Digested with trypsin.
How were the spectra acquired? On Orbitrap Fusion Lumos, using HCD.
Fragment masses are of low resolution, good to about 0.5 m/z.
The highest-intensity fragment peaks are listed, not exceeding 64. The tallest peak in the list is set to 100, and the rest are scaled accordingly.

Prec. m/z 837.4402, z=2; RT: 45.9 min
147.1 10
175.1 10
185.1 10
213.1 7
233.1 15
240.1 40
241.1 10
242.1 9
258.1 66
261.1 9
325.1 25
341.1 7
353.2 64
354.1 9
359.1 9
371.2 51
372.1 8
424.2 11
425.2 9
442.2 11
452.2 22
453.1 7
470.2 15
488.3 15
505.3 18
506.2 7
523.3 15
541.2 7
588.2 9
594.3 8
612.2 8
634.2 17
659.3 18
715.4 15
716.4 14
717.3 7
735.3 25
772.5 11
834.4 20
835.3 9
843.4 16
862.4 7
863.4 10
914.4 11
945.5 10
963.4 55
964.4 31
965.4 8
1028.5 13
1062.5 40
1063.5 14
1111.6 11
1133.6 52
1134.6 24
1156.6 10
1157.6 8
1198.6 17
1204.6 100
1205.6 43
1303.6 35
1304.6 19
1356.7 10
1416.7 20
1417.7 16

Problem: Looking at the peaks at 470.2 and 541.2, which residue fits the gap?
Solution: A difference of 71.0 is observed; it matches alanine (A), residue mass 71.0.

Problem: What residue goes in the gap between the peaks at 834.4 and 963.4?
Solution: The residue mass of glutamate (E) is 129.0, which matches the gap of 129.0.

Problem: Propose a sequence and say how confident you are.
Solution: EQLVAAVEVTEQETK (confidence 90%)

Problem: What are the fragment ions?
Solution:
mz,ion
147.1,y1+
505.3,y4+
634.2,y5+
735.3,y6+
834.4,y7+
963.4,y8+
1062.5,y9+
1133.6,y10+
1204.6,y11+
1303.6,y12+
1416.7,y13+
258.1,b2+
371.2,b3+
470.2,b4+
541.2,b5+
612.2,b6+
359.1,y3-H2O+
488.3,y4-NH3+
945.5,y8-H2O+
240.1,b2-H2O+
353.2,b3-H2O+
452.2,b4-H2O+
523.3,b5-H2O+
594.3,b6-H2O+
442.2,a4+
372.1,b3+ iso1
506.2,y4+ iso1
835.3,y7+ iso1
964.4,y8+ iso1
1063.5,y9+ iso1
1134.6,y10+ iso1
1205.6,y11+ iso1
1304.6,y12+ iso1
1417.7,y13+ iso1